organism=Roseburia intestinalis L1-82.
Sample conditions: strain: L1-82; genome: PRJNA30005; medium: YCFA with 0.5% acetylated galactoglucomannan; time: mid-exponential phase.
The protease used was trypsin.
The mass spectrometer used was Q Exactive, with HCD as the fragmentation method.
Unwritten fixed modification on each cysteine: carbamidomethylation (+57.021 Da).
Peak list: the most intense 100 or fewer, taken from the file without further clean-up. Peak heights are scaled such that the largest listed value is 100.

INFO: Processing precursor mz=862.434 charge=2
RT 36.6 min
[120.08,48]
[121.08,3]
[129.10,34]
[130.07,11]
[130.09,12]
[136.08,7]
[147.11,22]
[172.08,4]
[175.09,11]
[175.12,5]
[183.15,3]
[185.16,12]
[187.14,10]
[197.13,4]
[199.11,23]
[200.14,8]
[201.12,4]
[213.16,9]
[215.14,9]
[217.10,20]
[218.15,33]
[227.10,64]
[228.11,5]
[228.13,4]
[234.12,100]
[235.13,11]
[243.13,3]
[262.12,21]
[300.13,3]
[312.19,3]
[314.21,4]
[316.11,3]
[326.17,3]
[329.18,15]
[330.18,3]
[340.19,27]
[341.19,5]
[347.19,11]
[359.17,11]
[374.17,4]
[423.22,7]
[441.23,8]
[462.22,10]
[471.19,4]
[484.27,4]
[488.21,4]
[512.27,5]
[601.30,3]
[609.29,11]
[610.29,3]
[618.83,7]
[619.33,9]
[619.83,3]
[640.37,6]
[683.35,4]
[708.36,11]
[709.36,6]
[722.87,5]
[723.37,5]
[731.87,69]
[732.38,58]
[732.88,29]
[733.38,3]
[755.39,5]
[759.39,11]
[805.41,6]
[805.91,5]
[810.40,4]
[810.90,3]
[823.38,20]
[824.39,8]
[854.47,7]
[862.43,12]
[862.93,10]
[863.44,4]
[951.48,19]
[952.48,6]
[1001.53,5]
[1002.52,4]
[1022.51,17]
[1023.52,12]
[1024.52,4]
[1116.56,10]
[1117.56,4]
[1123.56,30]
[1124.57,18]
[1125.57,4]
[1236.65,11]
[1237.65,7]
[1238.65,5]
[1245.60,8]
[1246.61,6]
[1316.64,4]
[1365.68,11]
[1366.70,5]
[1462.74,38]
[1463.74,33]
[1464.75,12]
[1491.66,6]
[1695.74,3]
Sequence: NFPELTAKDVFDEAK [high]
PTMs: none
Formula: C78H118N18O26
Calculated mass: 1722.8465 Da
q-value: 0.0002
Precursor neutral mass: 1722.853 Da
Fragment annotation:
147.11 → y1+
218.15 → y2+
347.19 → y3+
462.22 → y4+
609.29 → y5+
708.36 → y6+
823.38 → y7+
951.48 → y8+
1022.51 → y9+
1123.56 → y10+
1236.65 → y11+
618.83 → y11++
1365.68 → y12+
683.35 → y12++
1462.74 → y13+
731.87 → y13++
805.41 → y14++
262.12 → b2+
359.17 → b3+
488.21 → b4+
601.30 → b5+
129.10 → y1-H2O+
130.09 → y1-NH3+
200.14 → y2-H2O+
201.12 → y2-NH3+
329.18 → y3-H2O+
722.87 → y13-H2O++
471.19 → b4-NH3+
234.12 → a2+
862.43 → precursor++
187.14 → int(LT-CO)
197.13 → int(LT-H2O)
199.11 → int(PE-CO)
215.14 → int(LT)
227.10 → int(PE)
243.13 → int(EL)
316.11 → int(DEA)
340.19 → int(PEL)
374.17 → int(FPE)
441.23 → int(PELT)
512.27 → int(PELTA)
640.37 → int(PELTAK)
120.08 → imm F
121.08 → imm F isotope
228.11 → int(PE) isotope
235.13 → a2+ isotope
330.18 → y3-H2O+ isotope
341.19 → int(PEL) isotope
610.29 → y5+ isotope
619.33 → y11++ isotope
619.83 → y11++ 2nd isotope
709.36 → y6+ isotope
723.37 → y13-H2O++ isotope
732.38 → y13++ isotope
732.88 → y13++ 2nd isotope
733.38 → y13++ 3rd isotope
805.91 → y14++ isotope
824.39 → y7+ isotope
862.93 → precursor++ isotope
863.44 → precursor++ 2nd isotope
952.48 → y8+ isotope
1023.52 → y9+ isotope
1024.52 → y9+ 2nd isotope
1124.57 → y10+ isotope
1125.57 → y10+ 2nd isotope
1237.65 → y11+ isotope
1238.65 → y11+ 2nd isotope
1366.70 → y12+ isotope
1463.74 → y13+ isotope
1464.75 → y13+ 2nd isotope